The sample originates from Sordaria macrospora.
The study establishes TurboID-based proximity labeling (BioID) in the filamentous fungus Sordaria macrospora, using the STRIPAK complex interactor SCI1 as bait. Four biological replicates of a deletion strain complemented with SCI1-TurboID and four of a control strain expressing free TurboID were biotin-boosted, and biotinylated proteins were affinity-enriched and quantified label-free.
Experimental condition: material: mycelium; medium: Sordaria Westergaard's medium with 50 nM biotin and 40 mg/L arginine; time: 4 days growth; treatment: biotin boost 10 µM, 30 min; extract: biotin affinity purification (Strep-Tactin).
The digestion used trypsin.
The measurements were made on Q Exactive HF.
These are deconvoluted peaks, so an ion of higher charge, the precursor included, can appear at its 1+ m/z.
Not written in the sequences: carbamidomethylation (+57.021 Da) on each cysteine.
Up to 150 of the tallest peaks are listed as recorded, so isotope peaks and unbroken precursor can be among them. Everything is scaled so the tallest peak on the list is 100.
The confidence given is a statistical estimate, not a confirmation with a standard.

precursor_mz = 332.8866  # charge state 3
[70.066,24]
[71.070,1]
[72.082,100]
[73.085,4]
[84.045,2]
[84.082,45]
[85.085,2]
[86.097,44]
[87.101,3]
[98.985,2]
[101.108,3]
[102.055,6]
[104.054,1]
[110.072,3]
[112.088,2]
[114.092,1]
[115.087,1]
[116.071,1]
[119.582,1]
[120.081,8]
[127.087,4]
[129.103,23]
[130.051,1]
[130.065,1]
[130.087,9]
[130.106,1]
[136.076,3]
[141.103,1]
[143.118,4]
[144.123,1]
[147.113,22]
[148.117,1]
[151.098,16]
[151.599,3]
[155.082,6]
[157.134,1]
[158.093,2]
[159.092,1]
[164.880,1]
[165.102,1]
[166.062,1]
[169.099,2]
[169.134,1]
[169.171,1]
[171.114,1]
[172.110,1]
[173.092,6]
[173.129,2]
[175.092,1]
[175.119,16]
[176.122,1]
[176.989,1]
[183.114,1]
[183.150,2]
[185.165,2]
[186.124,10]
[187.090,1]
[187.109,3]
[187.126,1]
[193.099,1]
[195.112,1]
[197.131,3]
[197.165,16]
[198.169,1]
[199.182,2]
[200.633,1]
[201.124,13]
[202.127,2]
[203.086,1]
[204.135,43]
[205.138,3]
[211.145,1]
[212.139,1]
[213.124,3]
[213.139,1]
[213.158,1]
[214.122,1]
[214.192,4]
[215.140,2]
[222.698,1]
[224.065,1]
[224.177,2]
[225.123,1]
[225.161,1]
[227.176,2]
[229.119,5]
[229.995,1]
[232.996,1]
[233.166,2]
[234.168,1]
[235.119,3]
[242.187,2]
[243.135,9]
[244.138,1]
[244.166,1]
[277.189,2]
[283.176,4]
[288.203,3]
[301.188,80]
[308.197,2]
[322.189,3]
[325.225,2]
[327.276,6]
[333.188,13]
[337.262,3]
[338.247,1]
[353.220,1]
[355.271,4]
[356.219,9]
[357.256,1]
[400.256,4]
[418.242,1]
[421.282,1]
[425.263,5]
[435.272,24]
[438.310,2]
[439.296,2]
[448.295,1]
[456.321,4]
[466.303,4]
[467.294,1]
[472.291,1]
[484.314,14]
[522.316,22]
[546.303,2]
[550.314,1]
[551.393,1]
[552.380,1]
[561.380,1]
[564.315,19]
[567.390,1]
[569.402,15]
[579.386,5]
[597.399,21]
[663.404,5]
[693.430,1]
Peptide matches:
1) KILEIVPGK (0.99)
Modifications: none
Formula: C47H85N11O12
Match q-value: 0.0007
Observed mass: 995.638 Da
Order not fixed by the main ion series: K1-I2
What each peak is: 147.113 = y1, 204.135 = y2, 301.188 = y3, 151.098 = y3^2, 400.256 = y4, 200.633 = y4^2, 242.187 = b2, 355.271 = b3, 484.314 = b4, 597.399 = b5, 129.103 = y1-H2O, 130.087 = y1-NH3, 186.124 = y2-H2O, 187.109 = y2-NH3, 283.176 = y3-H2O, 224.177 = b2-H2O, 225.161 = b2-NH3, 337.262 = b3-H2O, 338.247 = b3-NH3, 169.134 = b3-H2O^2, 466.303 = b4-H2O, 579.386 = b5-H2O, 101.108 = a1, 214.192 = a2, 327.276 = a3, 456.321 = a4, 569.402 = a5, 127.087 = internal PG-CO, 155.082 = internal PG, 185.165 = internal IV-CO, 199.182 = internal IL-CO, 213.158 = internal IV, 215.140 = internal LE-CO, 225.123 = internal LE-H2O, 227.176 = internal IL, 243.135 = internal LE, 356.219 = internal ILE, 70.066 = P immonium, 72.082 = V immonium, 84.045 = E-H2O immonium, 84.082 = K-NH3 immonium, 86.097 = L/I immonium, 102.055 = E immonium, 71.070 = P immonium 13C, 73.085 = V immonium 13C, 85.085 = K-NH3 immonium 13C, 87.101 = L/I immonium 13C, 148.117 = y1 13C, 151.599 = y3^2 13C, 187.126 = y2-H2O 13C, 205.138 = y2 13C, 244.138 = internal LE 13C